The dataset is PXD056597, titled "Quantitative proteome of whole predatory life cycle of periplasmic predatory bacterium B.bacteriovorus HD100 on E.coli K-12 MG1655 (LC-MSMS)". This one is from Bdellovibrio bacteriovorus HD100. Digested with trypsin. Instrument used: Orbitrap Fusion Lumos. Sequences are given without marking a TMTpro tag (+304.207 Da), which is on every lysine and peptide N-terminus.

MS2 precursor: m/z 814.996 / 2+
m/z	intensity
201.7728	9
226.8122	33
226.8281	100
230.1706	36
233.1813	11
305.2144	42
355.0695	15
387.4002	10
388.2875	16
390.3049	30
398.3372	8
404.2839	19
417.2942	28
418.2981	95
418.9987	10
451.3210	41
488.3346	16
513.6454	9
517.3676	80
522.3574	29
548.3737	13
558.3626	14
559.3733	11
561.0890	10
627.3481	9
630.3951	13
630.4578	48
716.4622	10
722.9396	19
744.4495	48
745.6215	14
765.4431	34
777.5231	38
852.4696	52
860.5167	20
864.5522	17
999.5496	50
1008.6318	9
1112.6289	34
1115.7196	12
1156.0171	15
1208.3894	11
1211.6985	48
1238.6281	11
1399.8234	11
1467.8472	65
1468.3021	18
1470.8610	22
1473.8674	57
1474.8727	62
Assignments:
y1: 451.3210
y2: 522.3574
y5: 765.4431
y6: 852.4696
y7: 999.5496
y8: 1112.6289
y9: 1211.6985
b1: 418.2981
b2: 517.3676
b3: 630.4578
b4: 777.5231
b5: 864.5522
a1: 390.3049
intact tag: 305.2144
Candidates, best first:
* IVIFSGGEAK	99%
Mods: only the fixed ones | Monoisotopic mass: 1627.9794 Da | Bonds covered: 7 of 9 | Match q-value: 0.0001 | Protein's organism: Bdellovibrio bacteriovorus | Neutral mass: 1627.977 Da | Order not fixed by the main ion series: G6-E8